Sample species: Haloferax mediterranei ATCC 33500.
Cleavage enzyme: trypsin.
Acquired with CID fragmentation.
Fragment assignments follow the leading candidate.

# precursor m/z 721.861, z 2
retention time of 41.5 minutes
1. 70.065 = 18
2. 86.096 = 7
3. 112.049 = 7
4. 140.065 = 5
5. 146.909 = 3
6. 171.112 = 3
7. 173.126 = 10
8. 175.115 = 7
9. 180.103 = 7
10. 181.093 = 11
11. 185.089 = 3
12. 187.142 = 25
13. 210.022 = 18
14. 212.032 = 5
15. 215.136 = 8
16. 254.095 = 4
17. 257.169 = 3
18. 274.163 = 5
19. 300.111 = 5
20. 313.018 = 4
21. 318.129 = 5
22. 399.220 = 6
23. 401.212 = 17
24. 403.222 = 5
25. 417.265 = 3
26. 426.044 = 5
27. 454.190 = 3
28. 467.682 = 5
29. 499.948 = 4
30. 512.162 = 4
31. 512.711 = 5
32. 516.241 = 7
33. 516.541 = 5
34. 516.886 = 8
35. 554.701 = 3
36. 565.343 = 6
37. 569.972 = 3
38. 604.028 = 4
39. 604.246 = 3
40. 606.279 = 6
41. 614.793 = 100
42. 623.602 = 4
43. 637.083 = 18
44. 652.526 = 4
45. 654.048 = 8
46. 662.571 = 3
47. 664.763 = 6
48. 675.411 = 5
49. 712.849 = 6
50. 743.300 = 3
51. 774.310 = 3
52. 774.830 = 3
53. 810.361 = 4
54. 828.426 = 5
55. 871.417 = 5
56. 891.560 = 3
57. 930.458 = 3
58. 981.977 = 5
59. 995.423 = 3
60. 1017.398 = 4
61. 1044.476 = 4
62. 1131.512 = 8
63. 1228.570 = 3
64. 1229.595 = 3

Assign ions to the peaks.
175.115 (y1); 401.212 (y3); 516.241 (y4); 828.426 (y7); 1044.476 (y9); 1131.512 (y10); 1228.570 (y11); 614.793 (y11(2+)); 215.136 (b2); 399.220 (b4); 606.279 (y11-NH3(2+)); 187.142 (a2); 712.849 (precursor-H2O(2+)); 185.089 (internal PS); 70.065 (imm P); 86.096 (imm L/I)

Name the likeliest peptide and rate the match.
LTPSDTAQLDPER [99%]